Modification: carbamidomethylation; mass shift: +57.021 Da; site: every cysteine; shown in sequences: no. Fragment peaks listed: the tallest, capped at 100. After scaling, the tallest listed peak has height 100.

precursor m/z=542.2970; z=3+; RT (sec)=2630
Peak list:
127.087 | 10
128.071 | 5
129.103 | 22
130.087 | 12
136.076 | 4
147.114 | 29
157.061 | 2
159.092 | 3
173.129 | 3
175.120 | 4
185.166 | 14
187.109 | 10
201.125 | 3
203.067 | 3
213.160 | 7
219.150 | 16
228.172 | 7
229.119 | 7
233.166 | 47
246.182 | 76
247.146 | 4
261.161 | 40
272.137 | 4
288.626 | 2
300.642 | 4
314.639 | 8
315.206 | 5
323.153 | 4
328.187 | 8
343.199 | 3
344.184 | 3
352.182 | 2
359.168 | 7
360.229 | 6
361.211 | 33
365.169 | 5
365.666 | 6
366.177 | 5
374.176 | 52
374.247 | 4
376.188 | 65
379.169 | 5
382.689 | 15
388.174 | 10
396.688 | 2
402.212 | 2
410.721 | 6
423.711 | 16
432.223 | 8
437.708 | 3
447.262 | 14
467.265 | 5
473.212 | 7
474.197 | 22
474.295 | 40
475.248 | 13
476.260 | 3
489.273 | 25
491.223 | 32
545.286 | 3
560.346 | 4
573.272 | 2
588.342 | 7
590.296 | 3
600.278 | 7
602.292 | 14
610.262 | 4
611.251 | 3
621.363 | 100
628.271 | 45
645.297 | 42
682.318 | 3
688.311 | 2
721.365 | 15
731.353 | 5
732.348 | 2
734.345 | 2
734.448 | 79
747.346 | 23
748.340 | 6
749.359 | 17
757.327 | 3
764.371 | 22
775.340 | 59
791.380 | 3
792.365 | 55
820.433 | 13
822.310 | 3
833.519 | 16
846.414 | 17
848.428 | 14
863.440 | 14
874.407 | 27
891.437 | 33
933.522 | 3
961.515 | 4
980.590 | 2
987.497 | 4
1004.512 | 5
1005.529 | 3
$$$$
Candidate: SDRDK(carb)FVIFLDVK
Assignment confidence: 0.90
Other possibilities: none in contention
Formula: C74H117N19O22
Theoretical neutral mass: 1623.8621 Da
Matched intensity: 71%
Bond coverage: 11 of 12
From protein: Alpha-crystallin A chain (CRYAA, P02489)
Location: 66-78
Organism: Homo sapiens
Labelled peaks: 621.363 -> y5+, 734.448 -> y6+, 246.182 -> y2+, 376.188 -> FLD internal, 775.340 -> b6-NH3+, 792.365 -> b6+, 233.166 -> IF-CO internal, 628.271 -> b5-NH3+, 645.297 -> b5+, 261.161 -> IF internal, 474.295 -> y4+, 891.437 -> b7+, 361.211 -> y3+, 147.114 -> y1+, 874.407 -> b7-NH3+, 489.273 -> IFLD internal, 474.197 -> b4+, 129.103 -> y1-H2O+, 764.371 -> a6+, 219.150 -> FV-CO internal, 833.519 -> y7+, 185.166 -> VI-CO internal, 863.440 -> a7+, 130.087 -> y1-NH3+, 388.174 -> b6-NH3++, 314.639 -> b5-NH3++, 328.187 -> LDV internal, 359.168 -> b3+, 228.172 -> y2-H2O+, 213.160 -> VI internal, 229.119 -> LD internal, 360.229 -> FVI internal, 1004.512 -> b8+, 247.146 -> FV internal, 272.137 -> DR internal, 987.497 -> b8-NH3+, 323.153 -> b5++, 374.247 -> IFL internal, 344.184 -> y3-NH3+, 343.199 -> y3-H2O+, 203.067 -> b2+, 201.125 -> LD-CO internal, 437.708 -> b7-NH3++, 396.688 -> b6++, 980.590 -> y8+

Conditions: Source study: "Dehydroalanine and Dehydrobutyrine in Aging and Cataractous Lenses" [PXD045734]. Origin (species): Homo sapiens. Sample conditions: material: lens fiber cells; extract: urea-insoluble fraction. Proteins were subjected to digestion with trypsin. Instrument: Q Exactive (fragmentation by HCD).